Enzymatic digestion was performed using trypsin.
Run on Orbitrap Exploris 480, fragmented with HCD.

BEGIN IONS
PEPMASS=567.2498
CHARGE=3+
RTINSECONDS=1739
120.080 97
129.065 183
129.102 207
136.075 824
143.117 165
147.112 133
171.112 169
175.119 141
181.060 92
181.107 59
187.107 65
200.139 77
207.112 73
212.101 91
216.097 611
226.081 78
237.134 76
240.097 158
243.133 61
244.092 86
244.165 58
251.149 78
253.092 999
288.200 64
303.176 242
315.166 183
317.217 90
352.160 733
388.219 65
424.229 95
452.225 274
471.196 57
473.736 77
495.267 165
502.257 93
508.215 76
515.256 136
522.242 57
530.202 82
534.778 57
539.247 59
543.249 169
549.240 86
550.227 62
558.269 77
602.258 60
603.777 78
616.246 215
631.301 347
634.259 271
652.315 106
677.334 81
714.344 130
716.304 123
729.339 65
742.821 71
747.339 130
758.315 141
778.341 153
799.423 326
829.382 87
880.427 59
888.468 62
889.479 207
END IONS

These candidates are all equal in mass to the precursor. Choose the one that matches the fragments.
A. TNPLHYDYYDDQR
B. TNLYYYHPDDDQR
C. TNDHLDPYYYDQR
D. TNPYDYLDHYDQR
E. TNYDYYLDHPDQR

Choice E, TNYDYYLDHPDQR. The counts of b and y ions that match are 4 for A, 4 for B, 4 for C, 4 for D and 9 for E.

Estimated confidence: 0.99
Peaks accounted for:
imm Y	136.075
y1	175.119
b2	216.097
y2	303.176
y4	515.256
y8^2	522.242
y9^2	603.777
y5	652.315
y11^2	742.821
y7	880.427